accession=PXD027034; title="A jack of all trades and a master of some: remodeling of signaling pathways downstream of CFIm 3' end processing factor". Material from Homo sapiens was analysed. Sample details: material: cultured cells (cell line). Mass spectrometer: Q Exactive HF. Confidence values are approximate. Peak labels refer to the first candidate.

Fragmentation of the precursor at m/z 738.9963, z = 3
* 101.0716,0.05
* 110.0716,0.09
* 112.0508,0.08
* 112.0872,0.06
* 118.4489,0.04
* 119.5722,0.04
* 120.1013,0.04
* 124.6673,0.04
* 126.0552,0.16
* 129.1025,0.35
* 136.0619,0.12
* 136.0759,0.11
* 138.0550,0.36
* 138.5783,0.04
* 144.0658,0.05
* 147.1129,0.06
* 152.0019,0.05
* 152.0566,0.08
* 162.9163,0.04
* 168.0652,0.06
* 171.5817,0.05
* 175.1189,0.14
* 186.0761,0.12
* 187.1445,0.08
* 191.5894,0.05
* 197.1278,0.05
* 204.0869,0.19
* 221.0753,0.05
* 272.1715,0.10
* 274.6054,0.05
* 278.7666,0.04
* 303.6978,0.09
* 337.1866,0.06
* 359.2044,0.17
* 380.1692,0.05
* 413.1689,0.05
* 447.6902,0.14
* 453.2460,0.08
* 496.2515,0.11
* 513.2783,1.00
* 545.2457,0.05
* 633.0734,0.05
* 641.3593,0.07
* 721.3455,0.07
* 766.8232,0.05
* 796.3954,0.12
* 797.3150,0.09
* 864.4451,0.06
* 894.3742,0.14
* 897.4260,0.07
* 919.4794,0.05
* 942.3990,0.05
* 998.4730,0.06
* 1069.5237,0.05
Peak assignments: no ion series assigned
Leading candidate: no reliable match
Precursor neutral mass: 2213.967 Da